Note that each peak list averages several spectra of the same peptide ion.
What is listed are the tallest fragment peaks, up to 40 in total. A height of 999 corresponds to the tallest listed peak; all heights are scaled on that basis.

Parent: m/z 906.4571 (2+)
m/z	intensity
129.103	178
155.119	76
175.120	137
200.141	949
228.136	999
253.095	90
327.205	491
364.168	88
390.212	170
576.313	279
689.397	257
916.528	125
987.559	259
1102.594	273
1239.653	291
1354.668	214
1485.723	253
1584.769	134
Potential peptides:
1. (cam)-AVVMDHDANIISVSQR, probability 99%
Mods: carbamidomethylation on the N-terminus | Calculated mass: 1810.8996 Da | Explained intensity: 91% | Backbone bonds with an ion: 11 of 15 | Protein match: Glycerol kinase (glpK, P0A6F3) | Residues: 19-34 | Residues the ladder does not order: A1-V2, N9-I10, S12-V13, S14-Q15
Fragment matches:
175.120 y1
200.141 a2
228.136 b2
253.095 int(DH)
327.205 b3
390.212 y3
576.313 y5
689.397 y6
916.528 y8
987.559 y9
1102.594 y10
1239.653 y11
1354.668 y12
1485.723 y13

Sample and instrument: Species sampled: Escherichia coli. Fragment ions were generated by HCD.